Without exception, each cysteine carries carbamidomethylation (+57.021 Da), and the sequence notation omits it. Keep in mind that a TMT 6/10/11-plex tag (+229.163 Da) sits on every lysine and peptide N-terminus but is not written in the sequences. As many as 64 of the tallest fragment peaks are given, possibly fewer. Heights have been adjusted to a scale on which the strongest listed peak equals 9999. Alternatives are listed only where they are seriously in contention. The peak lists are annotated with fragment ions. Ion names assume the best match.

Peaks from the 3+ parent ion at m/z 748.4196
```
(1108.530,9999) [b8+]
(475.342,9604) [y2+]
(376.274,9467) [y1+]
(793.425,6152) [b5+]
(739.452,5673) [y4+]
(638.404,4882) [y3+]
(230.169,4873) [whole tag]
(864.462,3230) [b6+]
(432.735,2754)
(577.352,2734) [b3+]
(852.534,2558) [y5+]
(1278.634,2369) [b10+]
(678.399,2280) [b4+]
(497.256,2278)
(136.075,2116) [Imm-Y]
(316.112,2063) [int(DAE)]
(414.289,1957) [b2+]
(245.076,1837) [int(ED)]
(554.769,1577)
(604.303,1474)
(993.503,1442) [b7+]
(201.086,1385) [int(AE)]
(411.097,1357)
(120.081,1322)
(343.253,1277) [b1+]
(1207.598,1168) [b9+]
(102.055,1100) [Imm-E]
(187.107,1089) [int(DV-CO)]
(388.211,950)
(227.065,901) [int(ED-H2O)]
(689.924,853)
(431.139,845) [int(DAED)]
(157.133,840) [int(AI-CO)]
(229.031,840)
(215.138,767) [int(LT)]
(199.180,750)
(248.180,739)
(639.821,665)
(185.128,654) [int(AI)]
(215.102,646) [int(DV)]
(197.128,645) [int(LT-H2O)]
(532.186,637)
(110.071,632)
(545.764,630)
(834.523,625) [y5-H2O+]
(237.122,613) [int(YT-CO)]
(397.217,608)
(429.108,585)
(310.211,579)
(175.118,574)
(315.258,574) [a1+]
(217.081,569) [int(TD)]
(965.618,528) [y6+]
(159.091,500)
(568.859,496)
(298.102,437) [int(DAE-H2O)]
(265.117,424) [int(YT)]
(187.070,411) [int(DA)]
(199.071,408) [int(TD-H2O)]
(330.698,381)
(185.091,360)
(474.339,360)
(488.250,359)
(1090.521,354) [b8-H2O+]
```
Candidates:
- IAYTDAEDVAILTYVK (secure)
PTMs: only the fixed ones | Monoisotopic mass: 2242.2502 Da | Mass error: -5.9 ppm | Bonds covered: 15 of 15 | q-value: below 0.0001 | Residues the ladder does not order: none

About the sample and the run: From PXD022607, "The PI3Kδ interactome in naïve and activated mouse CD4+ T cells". The sample derives from Mus musculus. Conditions of this sample: material: CD4+ T cell blasts; extract: streptavidin affinity purification; mixed: p110δ-AviTag vs control pull-down, unstimulated vs TCR-stimulated. The digest was prepared with trypsin. Acquired on Q Exactive Plus with HCD.